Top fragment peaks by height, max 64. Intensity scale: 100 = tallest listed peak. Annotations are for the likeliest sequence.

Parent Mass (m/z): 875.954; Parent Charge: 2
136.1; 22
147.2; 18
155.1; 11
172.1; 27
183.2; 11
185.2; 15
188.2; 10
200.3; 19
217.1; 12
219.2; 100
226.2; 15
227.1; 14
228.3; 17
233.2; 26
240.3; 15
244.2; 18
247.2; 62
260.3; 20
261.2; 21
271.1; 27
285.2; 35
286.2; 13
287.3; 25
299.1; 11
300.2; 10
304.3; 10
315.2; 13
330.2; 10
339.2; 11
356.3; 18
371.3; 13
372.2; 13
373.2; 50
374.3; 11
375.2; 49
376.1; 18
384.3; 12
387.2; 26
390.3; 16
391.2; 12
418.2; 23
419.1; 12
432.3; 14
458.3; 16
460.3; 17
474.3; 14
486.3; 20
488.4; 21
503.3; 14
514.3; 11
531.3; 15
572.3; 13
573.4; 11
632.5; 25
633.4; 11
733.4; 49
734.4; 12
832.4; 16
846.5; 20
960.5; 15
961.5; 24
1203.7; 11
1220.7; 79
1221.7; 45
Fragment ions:
136.1,immonium Y
147.2,y1
219.2,a2
247.2,b2
260.3,y2
304.3,b3
371.3,y3-H2O
390.3,a4
418.2,b4
503.3,a5
514.3,b5-NH3
531.3,b5
632.5,y5
633.4,y5 13C
733.4,y6
734.4,y6 13C
846.5,y7
960.5,y8
1203.7,y10-NH3
1220.7,y10
1221.7,y10 13C
Candidate: FVGNLPYNITNEELK (98%)
Species: Apis mellifera | Observed mass: 1749.893 Da | Specificity: one end was not made by the enzyme

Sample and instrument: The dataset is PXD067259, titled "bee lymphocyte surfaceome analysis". The sample analysed here came from Apis mellifera. Recorded for this sample: material: hemocytes; extract: cell-surface tryptic shaving peptides. Proteins were subjected to digestion with trypsin. Fragmentation: HCD; instrument: Orbitrap Exploris 240. Fragment tolerance: 0.5 m/z.